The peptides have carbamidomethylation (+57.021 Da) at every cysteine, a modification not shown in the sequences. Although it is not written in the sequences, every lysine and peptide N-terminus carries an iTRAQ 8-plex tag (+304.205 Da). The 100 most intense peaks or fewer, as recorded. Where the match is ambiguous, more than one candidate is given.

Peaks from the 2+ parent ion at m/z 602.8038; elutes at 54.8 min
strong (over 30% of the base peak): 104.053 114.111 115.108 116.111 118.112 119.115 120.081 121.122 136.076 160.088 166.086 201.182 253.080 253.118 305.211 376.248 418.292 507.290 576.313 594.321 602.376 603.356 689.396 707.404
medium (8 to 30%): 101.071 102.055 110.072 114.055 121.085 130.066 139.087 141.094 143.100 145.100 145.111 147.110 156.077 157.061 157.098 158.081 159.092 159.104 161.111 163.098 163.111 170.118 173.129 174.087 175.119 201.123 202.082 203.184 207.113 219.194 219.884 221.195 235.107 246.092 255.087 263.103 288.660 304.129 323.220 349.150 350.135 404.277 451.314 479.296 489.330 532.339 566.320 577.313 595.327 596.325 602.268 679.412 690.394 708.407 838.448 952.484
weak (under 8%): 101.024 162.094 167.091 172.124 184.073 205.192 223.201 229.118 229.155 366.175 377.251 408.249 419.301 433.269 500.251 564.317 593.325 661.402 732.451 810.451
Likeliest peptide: AMSIMNSF
Chance of being right: 99%
Alternatives: nothing close
Molecular formula: C45[13C]7H85N12[15N]O15S2 | Theoretical neutral mass: 1203.5935 Da | Bonds covered: 7 of 7 | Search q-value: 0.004 | Termini: one end was not made by the enzyme | Residues the ladder does not order: none
What each peak is: y1 = 166.086, y2 = 253.118, b1 = 376.248, b2 = 507.290, b3 = 594.321, b4 = 707.404, b5 = 838.448, b6 = 952.484, y2-H2O = 235.107, y3-H2O = 349.150, y3-NH3 = 350.135, b3-H2O = 576.313, b4-H2O = 689.396, a2 = 479.296, a4 = 679.412, a5 = 810.451, Imm-M = 104.053, tag ion = 305.211, reporter = 114.111, reporter = 115.108, reporter = 116.111, reporter = 118.112, reporter = 119.115, reporter = 121.122, y1 iso1 = 167.091, b1 iso1 = 377.251, b3-H2O iso1 = 577.313, b3 iso1 = 595.327, b4-H2O iso1 = 690.394, b4 iso1 = 708.407

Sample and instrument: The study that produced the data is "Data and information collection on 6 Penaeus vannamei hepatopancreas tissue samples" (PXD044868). The material is from Penaeus vannamei. Proteins were proteolysed with trypsin. Measured on Q Exactive HF.